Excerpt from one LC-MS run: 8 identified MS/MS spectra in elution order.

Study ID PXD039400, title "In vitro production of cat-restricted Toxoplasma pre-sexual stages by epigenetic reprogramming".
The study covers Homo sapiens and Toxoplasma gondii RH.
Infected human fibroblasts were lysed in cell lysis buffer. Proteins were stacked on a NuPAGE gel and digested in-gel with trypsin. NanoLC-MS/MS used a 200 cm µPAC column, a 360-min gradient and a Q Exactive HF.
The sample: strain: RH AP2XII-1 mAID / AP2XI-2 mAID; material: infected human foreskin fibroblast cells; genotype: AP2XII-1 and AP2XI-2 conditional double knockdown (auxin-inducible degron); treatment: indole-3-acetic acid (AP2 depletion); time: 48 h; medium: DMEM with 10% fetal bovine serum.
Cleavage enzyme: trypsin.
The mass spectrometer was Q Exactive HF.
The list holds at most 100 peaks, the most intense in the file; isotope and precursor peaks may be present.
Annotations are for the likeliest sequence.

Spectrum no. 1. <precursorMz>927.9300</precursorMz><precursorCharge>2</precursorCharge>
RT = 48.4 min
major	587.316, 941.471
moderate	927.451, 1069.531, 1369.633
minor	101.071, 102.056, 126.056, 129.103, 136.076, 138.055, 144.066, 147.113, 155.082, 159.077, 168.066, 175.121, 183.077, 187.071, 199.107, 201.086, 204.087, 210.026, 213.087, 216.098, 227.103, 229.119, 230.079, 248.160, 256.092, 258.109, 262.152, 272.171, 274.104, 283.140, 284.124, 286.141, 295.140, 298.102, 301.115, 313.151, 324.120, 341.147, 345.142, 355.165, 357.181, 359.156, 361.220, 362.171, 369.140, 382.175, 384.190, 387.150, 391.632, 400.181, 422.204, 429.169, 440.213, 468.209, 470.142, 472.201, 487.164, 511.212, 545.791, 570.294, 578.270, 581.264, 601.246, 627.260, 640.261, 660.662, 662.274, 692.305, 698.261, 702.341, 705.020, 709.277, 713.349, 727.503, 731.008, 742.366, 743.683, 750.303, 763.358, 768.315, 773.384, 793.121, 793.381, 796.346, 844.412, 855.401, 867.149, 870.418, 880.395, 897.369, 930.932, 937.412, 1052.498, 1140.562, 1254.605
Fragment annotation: 175.121 -> y1+ +R, 262.152 -> y2+ +S, 361.220 -> y3+ +V, 587.316 -> y5+ +PE, 702.341 -> y6+ +D, 773.384 -> y7+ +A, 844.412 -> y8+ +A, 941.471 -> y9+ +P, 1069.531 -> y10+ +Q, 1140.562 -> y11+ +A, 1254.605 -> y12+ +N, 1369.633 -> y13+ +D, 201.086 -> b2+ +EA, 258.109 -> b3+ +G, 387.150 -> b4+ +E, 601.246 -> b6+ +VD, 570.294 -> y5-NH3+, 1052.498 -> y10-NH3+, 183.077 -> b2-H2O+, 369.140 -> b4-H2O+, 468.209 -> b5-H2O+, 698.261 -> b7-NH3+, 768.315 -> b8-H2O+, 897.369 -> b9-NH3+, 102.056 -> a1+, 359.156 -> a4+, 159.077 -> GE-CO internal, 187.071 -> GE internal, 199.107 -> PE-CO internal, 213.087 -> DP internal, 227.103 -> PE internal, 229.119 -> EV internal, 230.079 -> DN internal, 284.124 -> ADP internal, 286.141 -> GEV internal, 301.115 -> DNA internal, 400.181 -> VDNA internal, 429.169 -> DNAQ internal, 101.071 -> immonium Q
Plausible peptides:
  EAGEVDNAQPAADPEVSR [almost certain, 99%]
Cleavages seen: 15 of 17; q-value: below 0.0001; Neutral mass: 1853.845 Da

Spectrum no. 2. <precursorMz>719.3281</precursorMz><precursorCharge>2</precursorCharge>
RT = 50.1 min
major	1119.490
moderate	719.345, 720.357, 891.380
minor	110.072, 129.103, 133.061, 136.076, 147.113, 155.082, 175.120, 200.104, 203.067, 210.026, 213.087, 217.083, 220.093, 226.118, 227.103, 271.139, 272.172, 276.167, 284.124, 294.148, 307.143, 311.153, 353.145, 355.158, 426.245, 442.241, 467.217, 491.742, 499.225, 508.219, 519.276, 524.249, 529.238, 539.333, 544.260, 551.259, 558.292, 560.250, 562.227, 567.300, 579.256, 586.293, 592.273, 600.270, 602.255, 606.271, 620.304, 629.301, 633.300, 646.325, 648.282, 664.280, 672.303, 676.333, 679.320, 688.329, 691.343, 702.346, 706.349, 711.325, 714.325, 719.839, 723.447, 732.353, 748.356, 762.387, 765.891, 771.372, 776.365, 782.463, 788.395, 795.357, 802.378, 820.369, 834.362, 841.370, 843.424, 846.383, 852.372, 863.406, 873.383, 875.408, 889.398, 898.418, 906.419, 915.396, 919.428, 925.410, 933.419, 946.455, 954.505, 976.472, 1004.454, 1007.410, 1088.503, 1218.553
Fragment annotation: 133.061 -> y1+ +N, 220.093 -> y2+ +S, 442.241 -> b4+, 702.346 -> b6+ +PY, 933.419 -> b8+ +C[Carbamidomethyl]A, 467.217 -> b8++, 1004.454 -> b9+ +A, 1119.490 -> b10+ +D, 560.250 -> b10++, 1218.553 -> b11+ +V, 203.067 -> y2-NH3+, 915.396 -> b8-H2O+, 976.472 -> a9+, 136.076 -> immonium Y
Plausible peptides:
  LDGRPYC[Carbamidomethyl]AADVSN [almost certain, 98%]
Cleavages seen: 7 of 12; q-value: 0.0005; Source protein: EGF family domain-containing protein (BN1205_036080, B6KGB4); Protein positions: 310-322; Organism: Toxoplasma gondii; Neutral mass: 1436.642 Da

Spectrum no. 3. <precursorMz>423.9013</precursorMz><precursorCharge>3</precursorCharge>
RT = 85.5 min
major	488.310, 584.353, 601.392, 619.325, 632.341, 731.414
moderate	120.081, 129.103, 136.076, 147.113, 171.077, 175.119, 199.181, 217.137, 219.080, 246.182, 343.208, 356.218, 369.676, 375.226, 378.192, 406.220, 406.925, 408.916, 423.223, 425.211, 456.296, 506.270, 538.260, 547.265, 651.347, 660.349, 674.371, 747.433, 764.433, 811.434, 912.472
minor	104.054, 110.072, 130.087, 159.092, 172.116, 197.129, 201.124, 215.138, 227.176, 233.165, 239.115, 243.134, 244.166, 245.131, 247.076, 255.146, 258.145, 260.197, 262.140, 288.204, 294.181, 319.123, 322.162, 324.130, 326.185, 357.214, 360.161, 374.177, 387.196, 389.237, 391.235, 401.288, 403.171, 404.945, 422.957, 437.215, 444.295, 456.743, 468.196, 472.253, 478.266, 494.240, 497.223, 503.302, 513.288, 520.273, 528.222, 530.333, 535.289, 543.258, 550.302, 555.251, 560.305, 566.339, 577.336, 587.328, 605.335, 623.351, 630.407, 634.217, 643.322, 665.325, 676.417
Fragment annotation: 147.113 -> y1+ +K, 262.140 -> y2+ +D, 375.226 -> y3+ +I, 488.310 -> y4+ +L, 674.371 -> y6+ +AD, 811.434 -> y7+ +H, 406.220 -> y7++, 912.472 -> y8+ +T, 456.743 -> y8++, 513.288 -> y9++ +L, 245.131 -> b2+ +ML, 129.103 -> y1-H2O+, 130.087 -> y1-NH3+, 357.214 -> y3-H2O+, 217.137 -> a2+, 324.130 -> HAD internal, 437.215 -> HADL internal, 104.054 -> immonium M, 110.072 -> immonium H
Plausible peptides:
  MLLTHADLIDK [almost certain, 99%]
Cleavages seen: 8 of 10; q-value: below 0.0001; Source protein: DNA-directed RNA polymerases I, II, and III subunit RPABC5 (BN1205_006950, B9PQA0); Protein positions: 48-58; Organism: Toxoplasma gondii; Neutral mass: 1268.682 Da

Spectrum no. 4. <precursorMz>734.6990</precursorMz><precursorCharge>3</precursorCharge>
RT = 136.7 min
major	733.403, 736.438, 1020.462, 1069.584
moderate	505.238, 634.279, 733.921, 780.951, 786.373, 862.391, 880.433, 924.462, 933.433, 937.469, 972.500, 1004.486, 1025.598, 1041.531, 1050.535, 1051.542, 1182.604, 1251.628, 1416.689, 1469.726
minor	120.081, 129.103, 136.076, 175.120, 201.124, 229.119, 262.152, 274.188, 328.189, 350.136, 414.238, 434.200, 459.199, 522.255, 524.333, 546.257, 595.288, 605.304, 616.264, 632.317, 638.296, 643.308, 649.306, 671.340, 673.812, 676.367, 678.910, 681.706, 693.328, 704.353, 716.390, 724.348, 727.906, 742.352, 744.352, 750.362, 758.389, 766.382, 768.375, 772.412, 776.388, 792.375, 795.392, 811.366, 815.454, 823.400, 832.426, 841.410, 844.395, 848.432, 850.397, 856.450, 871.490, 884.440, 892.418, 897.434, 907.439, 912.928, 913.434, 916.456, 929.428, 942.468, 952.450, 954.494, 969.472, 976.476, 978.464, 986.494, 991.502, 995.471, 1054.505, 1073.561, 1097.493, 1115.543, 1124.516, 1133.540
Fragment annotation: 175.120 -> y1+ +R, 262.152 -> y2+ +S, 434.200 -> y4+ +GD, 505.238 -> y5+ +A, 634.279 -> y6+ +E, 862.391 -> y8+ +EV, 933.433 -> y9+ +A, 1020.462 -> y10+ +S, 1133.540 -> y11+ +I, 1416.689 -> y14+ +PSV, 229.119 -> b2+ +LD, 328.189 -> b3+ +V, 786.373 -> b7+, 1182.604 -> b11+, 1469.726 -> b14+ +SAE, 913.434 -> b18++, 616.264 -> y6-H2O+, 844.395 -> y8-H2O+, 1115.543 -> y11-H2O+, 929.428 -> y18-NH3++, 978.464 -> y19-H2O++, 768.375 -> b7-H2O+, 952.450 -> b9-H2O+, 1051.542 -> b10-H2O+, 1251.628 -> b12-H2O+, 201.124 -> a2+, 758.389 -> a7+, 459.199 -> FSSH internal, 120.081 -> immonium F
Plausible peptides:
  LDVFSSHPSVISAEVEAGDSR [almost certain, 99%]
Cleavages seen: 14 of 20; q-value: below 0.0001; Source protein: Putative transmembrane protein (BN1205_054570, V4ZBY1); Protein positions: 2632-2652; Organism: Toxoplasma gondii; Neutral mass: 2201.075 Da

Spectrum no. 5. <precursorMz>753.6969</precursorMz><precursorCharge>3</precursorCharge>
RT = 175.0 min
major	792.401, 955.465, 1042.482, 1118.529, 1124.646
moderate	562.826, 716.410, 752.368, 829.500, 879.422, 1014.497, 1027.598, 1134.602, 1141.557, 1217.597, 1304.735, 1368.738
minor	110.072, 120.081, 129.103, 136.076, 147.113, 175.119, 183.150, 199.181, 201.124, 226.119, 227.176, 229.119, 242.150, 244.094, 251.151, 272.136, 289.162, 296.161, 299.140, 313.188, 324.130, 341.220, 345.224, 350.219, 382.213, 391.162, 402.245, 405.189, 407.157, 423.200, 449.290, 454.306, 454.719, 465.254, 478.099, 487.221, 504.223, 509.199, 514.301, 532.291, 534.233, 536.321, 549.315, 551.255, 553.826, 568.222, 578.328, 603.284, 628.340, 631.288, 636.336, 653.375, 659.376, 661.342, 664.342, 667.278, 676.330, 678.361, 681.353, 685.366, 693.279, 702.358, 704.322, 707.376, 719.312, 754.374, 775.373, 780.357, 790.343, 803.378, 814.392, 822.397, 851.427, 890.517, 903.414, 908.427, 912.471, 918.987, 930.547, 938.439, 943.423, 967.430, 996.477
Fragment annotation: 175.119 -> y1+ +R, 289.162 -> y2+ +N, 402.245 -> y3+ +L, 549.315 -> y4+ +F, 678.361 -> y5+ +E, 792.401 -> y6+ +N, 955.465 -> y7+ +Y, 1118.529 -> y8+ +Y, 1217.597 -> y9+ +V, 251.151 -> b2+ +LH, 350.219 -> b3+ +V, 449.290 -> b4+ +V, 578.328 -> b5+ +E, 707.376 -> b6+ +E, 822.397 -> b7+ +D, 879.422 -> b8+ +G, 1042.482 -> b9+ +Y, 1141.557 -> b10+ +V, 272.136 -> y2-NH3+, 532.291 -> y4-NH3+, 775.373 -> y6-NH3+, 938.439 -> y7-NH3+, 551.255 -> y8-NH3++, 851.427 -> a8+, 1014.497 -> a9+, 201.124 -> VE-CO internal, 229.119 -> VE internal, 244.094 -> NE internal, 391.162 -> NEF internal, 407.157 -> YNE internal, 110.072 -> immonium H, 120.081 -> immonium F, 136.076 -> immonium Y
Plausible peptides:
  LHVVEEDGYVYYNEFLNR [almost certain, 99%]
Cleavages seen: 16 of 17; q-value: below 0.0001; Source protein: Serine/threonine-protein phosphatase (BN1205_000500, A0A125YM36); Protein positions: 627-644; Organism: Toxoplasma gondii; Neutral mass: 2258.069 Da

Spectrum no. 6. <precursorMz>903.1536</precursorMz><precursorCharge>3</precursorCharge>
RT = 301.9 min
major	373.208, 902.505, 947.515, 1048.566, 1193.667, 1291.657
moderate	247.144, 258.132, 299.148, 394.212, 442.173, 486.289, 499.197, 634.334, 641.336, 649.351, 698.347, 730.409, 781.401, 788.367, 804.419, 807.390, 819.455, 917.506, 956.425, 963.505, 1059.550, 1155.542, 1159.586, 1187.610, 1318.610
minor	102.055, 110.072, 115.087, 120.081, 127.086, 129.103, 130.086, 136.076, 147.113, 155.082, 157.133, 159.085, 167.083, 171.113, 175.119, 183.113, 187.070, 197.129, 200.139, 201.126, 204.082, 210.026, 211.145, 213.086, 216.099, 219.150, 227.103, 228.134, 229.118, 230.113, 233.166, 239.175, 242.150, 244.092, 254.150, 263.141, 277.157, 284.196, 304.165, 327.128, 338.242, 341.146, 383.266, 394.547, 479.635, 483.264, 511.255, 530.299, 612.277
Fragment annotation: 147.113 -> y1+ +K, 373.208 -> y3+ +PE, 486.289 -> y4+ +L, 649.351 -> y5+ +Y, 819.455 -> y7+ +AV, 947.515 -> y9+ +GA, 1048.566 -> y10+ +T, 1291.657 -> y12+ +DQ, 247.144 -> b2+ +VF, 394.212 -> b3+ +F, 963.505 -> b9+, 129.103 -> y1-H2O+, 130.086 -> y1-NH3+, 730.409 -> y6-H2O+, 1159.586 -> y11-NH3+, 1059.550 -> b10-NH3+, 1187.610 -> b11-NH3+, 219.150 -> a2+, 127.086 -> GP-CO internal, 155.082 -> GP internal, 171.113 -> LG internal, 200.139 -> QV-CO internal, 211.145 -> LP internal, 216.099 -> NT internal, 227.103 -> PE internal, 228.134 -> QV internal, 229.118 -> ID internal, 230.113 -> QT internal, 242.150 -> LQ internal, 244.092 -> DQ internal, 263.141 -> VY internal, 102.055 -> immonium E, 120.081 -> immonium F, 136.076 -> immonium Y
Plausible peptides:
  VFFLGPSNTLQVIDQTGAAVYLPEK [highly likely, 90%]
Cleavages seen: 11 of 24; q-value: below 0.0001; Neutral mass: 2706.439 Da

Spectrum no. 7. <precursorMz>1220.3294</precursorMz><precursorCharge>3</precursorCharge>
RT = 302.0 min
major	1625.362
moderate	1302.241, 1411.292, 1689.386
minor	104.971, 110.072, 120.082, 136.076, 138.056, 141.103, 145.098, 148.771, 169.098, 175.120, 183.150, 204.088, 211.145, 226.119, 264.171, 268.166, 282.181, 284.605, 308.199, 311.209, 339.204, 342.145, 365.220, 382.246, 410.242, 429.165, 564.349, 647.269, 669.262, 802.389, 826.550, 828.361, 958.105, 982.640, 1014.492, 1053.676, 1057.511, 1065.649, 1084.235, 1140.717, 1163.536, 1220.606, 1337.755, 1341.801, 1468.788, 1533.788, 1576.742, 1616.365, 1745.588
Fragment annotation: 175.120 -> y1+ +R, 826.550 -> y7+, 982.640 -> y9+ +GV, 1053.676 -> y10+ +A, 1140.717 -> y11+ +S, 1341.801 -> y13+ +SN, 1302.241 -> y26++, 1337.755 -> y27++ +A, 1411.292 -> y28++ +F, 1468.788 -> y29++ +D, 1625.362 -> y32++ +PSE, 1689.386 -> y34++ +GA, 169.098 -> b2+ +AP, 282.181 -> b3+ +L, 339.204 -> b4+ +G, 410.242 -> b5+ +A, 1616.365 -> y32-H2O++, 264.171 -> b3-H2O+, 141.103 -> a2+, 311.209 -> a4+, 382.246 -> a5+, 183.150 -> PL-CO internal, 211.145 -> PL internal, 226.119 -> PQ internal, 268.166 -> PLG internal, 365.220 -> PPVA internal, 429.165 -> PSED internal, 647.269 -> PSEDFA internal, 120.082 -> immonium F
Plausible peptides:
  APLGAPSEDFAPQTRPPVAGISSASNSAGVQLLALLR [highly likely, 90%]
Cleavages seen: 14 of 36; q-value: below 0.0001; Source protein: Uncharacterized protein (TGRH88_021980, A0A7J6KGH5); Protein positions: 52-88; Organism: Toxoplasma gondii; Neutral mass: 3657.966 Da

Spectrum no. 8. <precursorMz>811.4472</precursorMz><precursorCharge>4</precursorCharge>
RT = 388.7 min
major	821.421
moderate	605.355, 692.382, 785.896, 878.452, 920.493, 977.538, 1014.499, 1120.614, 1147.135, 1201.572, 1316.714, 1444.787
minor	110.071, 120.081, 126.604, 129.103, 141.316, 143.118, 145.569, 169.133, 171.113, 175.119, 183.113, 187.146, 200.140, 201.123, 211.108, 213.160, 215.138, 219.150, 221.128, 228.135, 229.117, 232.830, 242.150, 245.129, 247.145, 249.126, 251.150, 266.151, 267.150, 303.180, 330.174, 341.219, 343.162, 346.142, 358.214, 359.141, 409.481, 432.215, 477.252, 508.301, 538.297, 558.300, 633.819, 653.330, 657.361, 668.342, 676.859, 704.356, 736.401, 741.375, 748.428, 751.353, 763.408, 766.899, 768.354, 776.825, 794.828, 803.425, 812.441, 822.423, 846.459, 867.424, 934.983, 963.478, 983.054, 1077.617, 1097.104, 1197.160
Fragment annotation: 175.119 -> y1+ +R, 508.301 -> y4+ +PVH, 605.355 -> y5+ +P, 303.180 -> y5++, 692.382 -> y6+ +S, 821.421 -> y7+ +E, 920.493 -> y8+ +V, 1120.614 -> y10+ +SL, 1316.714 -> y12+ +PV, 1444.787 -> y13+ +Q, 1147.135 -> y21++, 228.135 -> b2+ +IN, 341.219 -> b3+ +I, 704.356 -> b6+ +DTF, 803.425 -> y7-H2O+, 211.108 -> b2-NH3+, 1097.104 -> b20-NH3++, 200.140 -> a2+, 143.118 -> GI-CO internal, 171.113 -> GI internal, 183.113 -> VT-H2O internal, 187.146 -> TL-CO internal, 201.123 -> VT internal, 213.160 -> IV internal, 215.138 -> TL internal, 219.150 -> FV-CO internal, 229.117 -> ID internal, 242.150 -> LQ internal, 247.145 -> FV internal, 251.150 -> HL internal, 343.162 -> NID internal, 110.071 -> immonium H, 120.081 -> immonium F, 822.423 -> y7+ isotope
Plausible peptides:
  INIDTFFVTLDGIVHLQPVSLVESPPVHR [highly likely, 90%]
Cleavages seen: 13 of 28; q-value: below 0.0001; Source protein: RNA helicase-1 (BN1205_105920, B6KVH6); Protein positions: 364-392; Organism: Toxoplasma gondii; Neutral mass: 3241.760 Da